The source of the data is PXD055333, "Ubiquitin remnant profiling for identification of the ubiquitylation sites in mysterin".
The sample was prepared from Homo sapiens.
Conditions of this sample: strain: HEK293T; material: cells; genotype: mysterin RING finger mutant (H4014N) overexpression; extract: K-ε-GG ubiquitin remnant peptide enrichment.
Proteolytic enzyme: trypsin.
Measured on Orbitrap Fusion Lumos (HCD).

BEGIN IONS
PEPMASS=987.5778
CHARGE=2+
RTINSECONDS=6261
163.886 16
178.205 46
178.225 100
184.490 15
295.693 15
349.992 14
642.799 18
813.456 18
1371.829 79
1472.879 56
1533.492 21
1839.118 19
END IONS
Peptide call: GMTLVTPLQLLLFASK[+114.0429]K (50%) or GMTLVTPLQLLLFASKK[+114.0429] (10%) or another sequence or form (40%)
Neutral mass: 1973.141 Da
Matched peaks for the first candidate: y11 1371.829, y12 1472.879, b8 813.456